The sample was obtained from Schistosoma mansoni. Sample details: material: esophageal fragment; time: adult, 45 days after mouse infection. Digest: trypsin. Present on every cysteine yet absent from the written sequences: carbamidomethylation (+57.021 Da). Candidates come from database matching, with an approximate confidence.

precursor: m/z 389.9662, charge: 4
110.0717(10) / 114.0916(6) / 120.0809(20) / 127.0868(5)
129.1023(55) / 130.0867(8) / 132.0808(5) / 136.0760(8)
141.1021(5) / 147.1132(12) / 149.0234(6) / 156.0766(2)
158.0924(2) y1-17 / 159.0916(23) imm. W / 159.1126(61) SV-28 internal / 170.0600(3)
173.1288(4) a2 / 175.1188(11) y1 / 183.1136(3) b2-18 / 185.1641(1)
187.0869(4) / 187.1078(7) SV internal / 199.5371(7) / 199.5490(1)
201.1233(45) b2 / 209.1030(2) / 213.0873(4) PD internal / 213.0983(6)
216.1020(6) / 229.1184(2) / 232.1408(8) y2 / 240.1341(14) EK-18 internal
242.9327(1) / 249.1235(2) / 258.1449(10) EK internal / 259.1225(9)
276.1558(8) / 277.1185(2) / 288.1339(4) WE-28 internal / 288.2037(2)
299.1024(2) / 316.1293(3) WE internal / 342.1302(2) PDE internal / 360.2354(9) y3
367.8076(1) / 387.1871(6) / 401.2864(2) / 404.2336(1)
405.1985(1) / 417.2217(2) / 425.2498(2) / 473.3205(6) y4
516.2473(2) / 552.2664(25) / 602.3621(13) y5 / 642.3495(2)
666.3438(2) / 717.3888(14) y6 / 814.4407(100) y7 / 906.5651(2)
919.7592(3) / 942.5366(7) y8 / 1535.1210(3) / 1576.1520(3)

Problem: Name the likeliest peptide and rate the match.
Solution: LSVWEKPDELKGR
Confidence: secure

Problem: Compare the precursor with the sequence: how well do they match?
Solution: We calculate m/z 389.9662, so the error is -0.1 ppm.

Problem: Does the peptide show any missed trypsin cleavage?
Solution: 1: after K11.